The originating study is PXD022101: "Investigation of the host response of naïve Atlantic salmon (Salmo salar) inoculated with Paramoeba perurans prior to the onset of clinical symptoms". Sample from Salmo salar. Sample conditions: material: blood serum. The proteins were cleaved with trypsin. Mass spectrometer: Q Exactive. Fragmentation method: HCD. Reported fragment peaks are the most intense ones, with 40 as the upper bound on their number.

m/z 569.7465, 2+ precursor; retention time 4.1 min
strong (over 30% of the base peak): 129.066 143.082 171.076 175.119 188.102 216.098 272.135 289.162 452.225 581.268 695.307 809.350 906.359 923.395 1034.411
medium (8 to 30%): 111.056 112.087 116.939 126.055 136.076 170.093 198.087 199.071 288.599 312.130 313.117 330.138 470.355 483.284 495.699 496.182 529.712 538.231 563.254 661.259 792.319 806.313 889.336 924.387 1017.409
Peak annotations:
175.119 → y1
289.162 → y2
452.225 → y3
581.268 → y4
695.307 → y5
809.350 → y6
923.395 → y7
216.098 → b2
330.138 → b3
272.135 → y2-NH3
563.254 → y4-H2O
792.319 → y6-NH3
906.359 → y7-NH3
198.087 → b2-H2O
199.071 → b2-NH3
312.130 → b3-H2O
313.117 → b3-NH3
188.102 → a2
112.087 → immonium R-NH3
136.076 → immonium Y
Hits:
  NTNNNEYNR (prob. 99%)
Formula: C44H67N17O19
Monoisotopic mass: 1137.4799 Da
Error: -1.3 ppm
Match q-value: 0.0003
Species: Salmo salar
Order not shown by the fragments: N1-T2